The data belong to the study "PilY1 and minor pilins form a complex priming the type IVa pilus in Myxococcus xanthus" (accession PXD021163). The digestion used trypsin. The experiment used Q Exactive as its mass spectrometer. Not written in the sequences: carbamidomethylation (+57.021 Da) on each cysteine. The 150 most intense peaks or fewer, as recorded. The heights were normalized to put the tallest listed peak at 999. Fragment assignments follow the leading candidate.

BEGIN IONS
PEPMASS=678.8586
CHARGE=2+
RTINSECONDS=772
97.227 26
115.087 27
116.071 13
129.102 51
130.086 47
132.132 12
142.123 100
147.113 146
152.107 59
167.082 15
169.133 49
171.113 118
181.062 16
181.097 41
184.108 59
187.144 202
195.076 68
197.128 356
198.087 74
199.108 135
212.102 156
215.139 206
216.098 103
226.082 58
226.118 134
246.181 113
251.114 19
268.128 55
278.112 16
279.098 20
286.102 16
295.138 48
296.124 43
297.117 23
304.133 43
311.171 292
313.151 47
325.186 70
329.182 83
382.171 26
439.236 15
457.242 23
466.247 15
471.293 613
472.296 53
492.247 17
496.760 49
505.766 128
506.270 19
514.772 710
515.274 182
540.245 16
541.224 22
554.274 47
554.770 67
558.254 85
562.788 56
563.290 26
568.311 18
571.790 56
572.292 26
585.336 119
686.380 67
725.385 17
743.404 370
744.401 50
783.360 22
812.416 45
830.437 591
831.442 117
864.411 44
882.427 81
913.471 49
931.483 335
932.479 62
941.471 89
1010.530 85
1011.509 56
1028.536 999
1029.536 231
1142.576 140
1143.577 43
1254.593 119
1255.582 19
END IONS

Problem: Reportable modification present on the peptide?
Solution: None.

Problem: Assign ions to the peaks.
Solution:
129.102,y1-H2O+
130.086,y1-NH3+
147.113,y1+
171.113,internal-PT-CO
181.097,internal-PT-H2O
184.108,internal-NP-CO
187.144,a2+
197.128,b2-H2O+
198.087,internal-TN-H2O
199.108,internal-PT
212.102,internal-NP
215.139,b2+
216.098,internal-TN
226.118,internal-PQ
246.181,y2+
295.138,internal-TNP-H2O
311.171,b3-H2O+
313.151,internal-TNP
325.186,internal-PQV
329.182,b3+
457.242,y9-H2O++
466.247,y9++
471.293,y4+
472.296,y4+ M+1
505.766,y10-H2O++
506.270,y10-H2O++ M+1
514.772,y10++
515.274,y10++ M+1
558.254,internal-PTSGTN
562.788,y11-H2O++
563.290,y11-H2O++ M+1
568.311,y5-NH3+
571.790,y11++
572.292,y11++ M+1
585.336,y5+
686.380,y6+
743.404,y7+
744.401,y7+ M+1
830.437,y8+
831.442,y8+ M+1
913.471,y9-H2O+
931.483,y9+
932.479,y9+ M+1
1010.530,y10-H2O+
1011.509,y10-NH3+
1028.536,y10+
1029.536,y10+ M+1
1142.576,y11+
1143.577,y11+ M+1

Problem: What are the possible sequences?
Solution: LTNPTSGTNPQVK, almost certain